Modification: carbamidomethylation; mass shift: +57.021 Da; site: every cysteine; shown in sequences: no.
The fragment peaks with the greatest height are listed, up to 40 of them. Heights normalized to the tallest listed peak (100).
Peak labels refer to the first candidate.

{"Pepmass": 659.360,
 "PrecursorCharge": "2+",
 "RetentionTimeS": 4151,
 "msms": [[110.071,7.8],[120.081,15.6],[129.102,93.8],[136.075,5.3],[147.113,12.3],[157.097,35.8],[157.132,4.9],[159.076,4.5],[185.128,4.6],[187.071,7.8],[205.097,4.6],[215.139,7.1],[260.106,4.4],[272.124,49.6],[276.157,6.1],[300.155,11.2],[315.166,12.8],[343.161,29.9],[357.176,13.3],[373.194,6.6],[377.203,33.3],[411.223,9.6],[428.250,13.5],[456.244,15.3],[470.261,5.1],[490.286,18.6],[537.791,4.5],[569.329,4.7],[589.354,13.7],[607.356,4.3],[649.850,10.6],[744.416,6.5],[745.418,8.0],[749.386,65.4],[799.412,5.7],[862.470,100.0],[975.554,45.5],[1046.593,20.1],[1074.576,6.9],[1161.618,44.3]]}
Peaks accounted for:
147.113	y1
276.157	y2
377.203	y3
490.286	y4
589.354	y5
749.386	y6
862.470	y7
975.554	y8
1046.593	y9
1161.618	y10
157.097	b2
272.124	b3
343.161	b4
456.244	b5
569.329	b6
129.102	a2
315.166	a4
428.250	a5
157.132	int. AL-28
159.076	int. DA-28
185.128	int. AL
187.071	int. DA
215.139	int. LT
260.106	int. CV
300.155	int. DAL
What it could be:
- GVDALLCVLTEK (prob. 99%)
Formula: C57H100N14O19S | Theoretical neutral mass: 1316.7010 Da | Bond coverage: 10 of 11 | Neutral mass: 1316.705 Da

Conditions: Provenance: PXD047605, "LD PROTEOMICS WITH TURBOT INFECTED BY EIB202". Biological source: Scophthalmus maximus. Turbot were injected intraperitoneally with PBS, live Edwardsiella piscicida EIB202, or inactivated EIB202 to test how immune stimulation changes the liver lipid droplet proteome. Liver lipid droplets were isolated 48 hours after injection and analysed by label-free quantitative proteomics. Conditions of this sample: material: liver lipid droplets; time: 48 hours post-injection; treatment: PBS injection (control). Digestion: trypsin. Fragmentation: HCD; instrument: Q Exactive HF.